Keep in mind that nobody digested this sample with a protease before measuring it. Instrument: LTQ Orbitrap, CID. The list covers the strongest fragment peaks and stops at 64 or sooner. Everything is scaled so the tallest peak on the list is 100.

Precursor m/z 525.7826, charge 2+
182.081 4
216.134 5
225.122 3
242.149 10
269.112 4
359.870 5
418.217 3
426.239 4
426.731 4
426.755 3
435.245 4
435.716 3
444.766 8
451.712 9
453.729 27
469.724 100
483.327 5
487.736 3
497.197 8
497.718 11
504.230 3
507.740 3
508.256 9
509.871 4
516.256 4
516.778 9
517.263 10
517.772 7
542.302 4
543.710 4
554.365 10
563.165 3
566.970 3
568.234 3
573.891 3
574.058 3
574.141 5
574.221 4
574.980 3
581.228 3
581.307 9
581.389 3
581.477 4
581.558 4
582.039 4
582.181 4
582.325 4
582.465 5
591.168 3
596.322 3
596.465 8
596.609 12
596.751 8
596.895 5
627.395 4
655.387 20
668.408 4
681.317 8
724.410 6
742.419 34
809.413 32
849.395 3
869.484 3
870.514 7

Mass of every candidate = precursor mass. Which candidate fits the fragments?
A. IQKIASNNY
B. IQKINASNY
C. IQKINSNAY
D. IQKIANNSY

D = IQKIANNSY. Matched b and y ions stand at 10 for A, 9 for B, 8 for C and 12 for D.

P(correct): 0.99
Matched peaks: y1 at 182.081, b2-NH3 at 225.122, b2 at 242.149, y2 at 269.112, b8-H2O++ at 426.239, b8-NH3++ at 426.731, b8++ at 435.245, b4 at 483.327, y4 at 497.197, precursor-H2O++ at 516.778, precursor-NH3++ at 517.263, b5 at 554.365, y5 at 568.234, b6 at 668.408, y6 at 681.317, y7 at 809.413, b8 at 869.484